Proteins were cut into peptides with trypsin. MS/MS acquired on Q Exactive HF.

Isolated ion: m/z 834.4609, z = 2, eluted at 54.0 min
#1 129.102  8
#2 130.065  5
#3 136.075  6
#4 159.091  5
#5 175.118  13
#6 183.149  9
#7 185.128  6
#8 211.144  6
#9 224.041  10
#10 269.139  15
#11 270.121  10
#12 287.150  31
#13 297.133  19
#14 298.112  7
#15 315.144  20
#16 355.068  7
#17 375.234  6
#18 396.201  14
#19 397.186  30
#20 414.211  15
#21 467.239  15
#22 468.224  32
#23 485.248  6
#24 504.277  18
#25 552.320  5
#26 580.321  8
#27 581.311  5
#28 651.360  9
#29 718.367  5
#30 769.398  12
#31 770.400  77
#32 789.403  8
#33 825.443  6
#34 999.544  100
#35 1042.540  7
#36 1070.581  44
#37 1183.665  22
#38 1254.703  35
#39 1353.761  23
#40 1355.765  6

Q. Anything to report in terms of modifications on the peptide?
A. None.

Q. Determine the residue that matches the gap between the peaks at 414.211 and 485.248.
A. For a gap of 71.037, the match is alanine (A), with residue mass 71.037.

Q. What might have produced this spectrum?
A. QWVALAPLAVDESLR (secure, 99%)

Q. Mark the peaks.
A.
159.091	W immonium
175.118	y1
183.149	PL-CO internal
185.128	AL internal
211.144	PL internal
287.150	a2
297.133	b2-H2O
315.144	b2
375.234	y3
396.201	b3-H2O
397.186	b3-NH3
414.211	b3
467.239	b4-H2O
468.224	b4-NH3
485.248	b4
504.277	y4
580.321	b5-H2O
581.311	b5-NH3
651.360	b6-H2O
718.367	y6
789.403	y7
825.443	precursor-H2O²⁺
999.544	y9
1070.581	y10
1183.665	y11
1254.703	y12
1353.761	y13

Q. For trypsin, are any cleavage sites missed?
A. Count: 0.